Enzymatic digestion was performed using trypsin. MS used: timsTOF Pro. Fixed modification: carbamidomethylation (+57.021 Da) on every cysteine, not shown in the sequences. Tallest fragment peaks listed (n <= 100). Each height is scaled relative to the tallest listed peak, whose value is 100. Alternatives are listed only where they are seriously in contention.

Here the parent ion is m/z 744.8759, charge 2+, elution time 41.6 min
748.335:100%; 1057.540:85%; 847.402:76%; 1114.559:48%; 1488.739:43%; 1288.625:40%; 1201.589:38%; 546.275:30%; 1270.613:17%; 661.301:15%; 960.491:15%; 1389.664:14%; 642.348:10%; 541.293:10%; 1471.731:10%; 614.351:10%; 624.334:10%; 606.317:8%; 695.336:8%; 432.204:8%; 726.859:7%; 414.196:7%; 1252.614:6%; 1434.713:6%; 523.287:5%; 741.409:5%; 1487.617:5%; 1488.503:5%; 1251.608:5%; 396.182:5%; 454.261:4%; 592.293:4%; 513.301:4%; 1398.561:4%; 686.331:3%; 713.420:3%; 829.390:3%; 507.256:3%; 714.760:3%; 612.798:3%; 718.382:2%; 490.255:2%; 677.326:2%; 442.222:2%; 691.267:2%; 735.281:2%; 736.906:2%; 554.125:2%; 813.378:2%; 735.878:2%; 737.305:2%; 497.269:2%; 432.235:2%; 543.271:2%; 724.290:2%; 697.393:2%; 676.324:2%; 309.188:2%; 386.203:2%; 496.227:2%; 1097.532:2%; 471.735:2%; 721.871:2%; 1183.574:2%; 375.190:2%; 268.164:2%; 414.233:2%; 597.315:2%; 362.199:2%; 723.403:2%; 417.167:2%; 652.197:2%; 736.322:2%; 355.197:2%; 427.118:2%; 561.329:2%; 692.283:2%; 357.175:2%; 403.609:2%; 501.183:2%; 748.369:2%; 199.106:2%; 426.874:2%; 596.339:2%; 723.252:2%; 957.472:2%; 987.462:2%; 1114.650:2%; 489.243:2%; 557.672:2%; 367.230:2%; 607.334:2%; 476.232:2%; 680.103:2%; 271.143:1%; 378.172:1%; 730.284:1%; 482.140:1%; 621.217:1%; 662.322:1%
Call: VTSSGPIVSDGQWR
How sure: high, 99%
Could also be: none in contention
PTMs: none
Explained intensity: 77%
Cleavages seen: 10 of 13
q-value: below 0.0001
Measured neutral mass: 1487.737 Da
Order not fixed by the main ion series: G11-R14
Fragment assignments: y4 546.275; y5 661.301; y6 748.335; y7 847.402; y8 960.491; y9 1057.540; y10 1114.559; y11 1201.589; y12 1288.625; y13 1389.664; y13^2 695.336; b4 375.190; b5 432.204; b7 642.348; b8 741.409; y7-H2O 829.390; y8-H2O^2 471.735; y10-NH3 1097.532; y11-H2O 1183.574; y11-H2O^2 592.293; y12-H2O 1270.613; y13-H2O^2 686.331; b4-H2O 357.175; b5-H2O 414.196; b7-H2O 624.334; b8-H2O 723.403; a7 614.351; a8 713.420; parent-H2O^2 735.878; parent 1488.739; int(GPI) 268.164; int(SGPI) 355.197; int(GPIV) 367.230